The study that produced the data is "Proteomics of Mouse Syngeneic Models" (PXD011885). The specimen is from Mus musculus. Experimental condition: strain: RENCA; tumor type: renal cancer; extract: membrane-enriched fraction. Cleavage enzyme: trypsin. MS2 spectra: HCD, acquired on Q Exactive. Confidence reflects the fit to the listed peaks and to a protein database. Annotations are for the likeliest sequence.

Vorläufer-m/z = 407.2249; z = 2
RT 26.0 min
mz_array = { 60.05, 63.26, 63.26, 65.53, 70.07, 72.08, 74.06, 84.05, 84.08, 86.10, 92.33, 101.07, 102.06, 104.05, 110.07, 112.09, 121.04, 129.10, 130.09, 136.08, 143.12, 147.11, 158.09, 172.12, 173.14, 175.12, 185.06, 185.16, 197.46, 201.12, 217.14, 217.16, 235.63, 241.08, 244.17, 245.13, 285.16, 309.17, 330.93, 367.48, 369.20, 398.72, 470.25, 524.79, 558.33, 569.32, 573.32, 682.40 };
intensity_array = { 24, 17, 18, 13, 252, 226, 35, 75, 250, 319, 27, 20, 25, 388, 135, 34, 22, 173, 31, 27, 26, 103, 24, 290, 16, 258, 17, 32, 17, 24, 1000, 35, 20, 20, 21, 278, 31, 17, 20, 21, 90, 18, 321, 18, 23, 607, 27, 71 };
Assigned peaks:
mz,ion
175.12,y(1) +R
369.20,y(3) +GH
470.25,y(4) +T
235.63,y(4)^2
569.32,y(5) +V
285.16,y(5)^2
682.40,y(6) +I
245.13,b(2) +MI
158.09,y(1)-17
217.14,a(2)
201.12,internal-VT
72.08,imm. V
74.06,imm. T
86.10,imm. L/I
104.05,imm. M
110.07,imm. H
112.09,imm. R-17
Hits:
1) MIVTGHR (prob. 0.99)
Share of listed intensity explained: 69%; Bonds covered: 5 of 6; Protein's organism: Mus musculus; Precursor neutral mass: 812.435 Da; Residues the ladder does not order: G5-H6